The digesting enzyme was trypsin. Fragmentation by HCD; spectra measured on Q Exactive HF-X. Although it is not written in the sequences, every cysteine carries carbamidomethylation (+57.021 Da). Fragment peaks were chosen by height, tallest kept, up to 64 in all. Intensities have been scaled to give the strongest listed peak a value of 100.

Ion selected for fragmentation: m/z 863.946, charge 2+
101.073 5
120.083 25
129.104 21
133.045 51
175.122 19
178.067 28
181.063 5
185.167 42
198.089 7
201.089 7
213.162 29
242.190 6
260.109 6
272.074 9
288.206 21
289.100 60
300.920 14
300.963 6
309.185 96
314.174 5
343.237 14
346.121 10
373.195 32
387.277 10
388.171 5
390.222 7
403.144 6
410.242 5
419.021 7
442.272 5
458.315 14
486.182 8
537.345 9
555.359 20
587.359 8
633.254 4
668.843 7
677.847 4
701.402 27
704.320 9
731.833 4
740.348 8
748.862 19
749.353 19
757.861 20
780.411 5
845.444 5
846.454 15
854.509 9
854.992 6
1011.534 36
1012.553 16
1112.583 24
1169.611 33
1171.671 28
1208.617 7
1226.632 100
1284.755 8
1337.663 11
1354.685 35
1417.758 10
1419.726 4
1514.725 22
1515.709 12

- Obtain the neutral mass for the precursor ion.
  Result 1725.877 Da; calc: (m/z − 1.00728) × 2.

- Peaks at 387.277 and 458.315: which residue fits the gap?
  The match is alanine (A): gap 71.038, residue mass 71.037.

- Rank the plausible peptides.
  IVCQGGTFYNEAVLR (prob. 0.99)

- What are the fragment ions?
  y1 at 175.122, y2 at 288.206, y3 at 387.277, y4 at 458.315, y5 at 587.359, y6 at 701.402, y8 at 1011.534, y9 at 1112.583, y10 at 1169.611, y11 at 1226.632, y12 at 1354.685, y12 2+ at 677.847, y13 at 1514.725, y13 2+ at 757.861, b2 at 213.162, b3 at 373.195, y7-H2O at 846.454, y11-H2O at 1208.617, y12-NH3 at 1337.663, y12-H2O 2+ at 668.843, y13-H2O 2+ at 748.862, y13-NH3 2+ at 749.353, a2 at 185.167, internal EA at 201.089, internal VC at 260.109, internal CQ at 289.100, internal CQG at 346.121, internal VCQ at 388.171, internal CQGG at 403.144, Imm-Q at 101.073, Imm-F at 120.083, Imm-C(cam) at 133.045

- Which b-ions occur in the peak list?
  b2 and b3.